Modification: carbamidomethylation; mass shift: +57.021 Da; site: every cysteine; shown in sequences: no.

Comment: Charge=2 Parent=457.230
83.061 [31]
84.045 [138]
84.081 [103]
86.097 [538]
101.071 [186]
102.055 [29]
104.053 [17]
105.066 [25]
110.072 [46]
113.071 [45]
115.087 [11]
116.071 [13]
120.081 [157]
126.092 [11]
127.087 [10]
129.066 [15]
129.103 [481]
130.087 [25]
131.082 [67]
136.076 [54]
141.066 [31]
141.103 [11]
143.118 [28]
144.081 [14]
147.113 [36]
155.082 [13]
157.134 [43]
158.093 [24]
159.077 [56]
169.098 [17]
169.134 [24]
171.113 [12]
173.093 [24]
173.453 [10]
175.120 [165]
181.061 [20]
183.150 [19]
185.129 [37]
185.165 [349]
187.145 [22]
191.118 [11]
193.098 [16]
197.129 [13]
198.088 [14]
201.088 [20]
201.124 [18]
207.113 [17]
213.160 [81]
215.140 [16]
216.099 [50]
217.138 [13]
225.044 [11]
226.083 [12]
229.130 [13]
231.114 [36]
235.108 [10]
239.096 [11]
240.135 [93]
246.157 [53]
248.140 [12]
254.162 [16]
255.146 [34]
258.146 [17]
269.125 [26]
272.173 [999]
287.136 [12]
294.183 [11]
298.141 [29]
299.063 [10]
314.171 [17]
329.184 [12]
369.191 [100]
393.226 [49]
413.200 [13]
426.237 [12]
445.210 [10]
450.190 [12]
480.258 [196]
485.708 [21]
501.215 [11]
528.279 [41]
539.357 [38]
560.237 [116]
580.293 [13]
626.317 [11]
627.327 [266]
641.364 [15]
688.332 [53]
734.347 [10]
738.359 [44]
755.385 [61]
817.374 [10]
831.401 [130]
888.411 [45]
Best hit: ASQFSFAR - 99%
Mods: none
Theoretical neutral mass: 912.4454 Da
Share of listed intensity explained: 28%
Backbone bonds with an ion: 6 of 7
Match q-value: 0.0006
Peak identities:
| m/z | ion |
|---|---|
| 84.045 | Imm-Q-17 |
| 101.071 | Imm-Q |
| 120.081 | Imm-F |
| 131.082 | a2 |
| 141.066 | b2-18 |
| 158.093 | y1-17 |
| 159.077 | b2 |
| 175.120 | y1 |
| 229.130 | y2-17 |
| 246.157 | y2 |
| 269.125 | b3-18 |
| 287.136 | b3 |
| 369.191 | y6-18^2+ |
| 393.226 | y3 |
| 413.200 | y7-17^2+ |
| 480.258 | y4 |
| 627.327 | y5 |
| 738.359 | y6-17 |
| 755.385 | y6 |

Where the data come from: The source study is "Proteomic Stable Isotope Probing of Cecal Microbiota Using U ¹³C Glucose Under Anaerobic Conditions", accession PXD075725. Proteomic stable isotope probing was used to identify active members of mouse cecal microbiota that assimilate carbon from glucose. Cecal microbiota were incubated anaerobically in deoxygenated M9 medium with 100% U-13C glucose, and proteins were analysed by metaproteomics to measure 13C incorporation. Experimental condition: organism: mouse cecal microbiota; treatment: 100% U-13C glucose labelling; medium: deoxygenated M9 medium with 0.3 g/L sodium thioglycolate; setting: anaerobic incubation. For digestion, trypsin was used. Fragmentation by HCD; spectra measured on Orbitrap Fusion Lumos.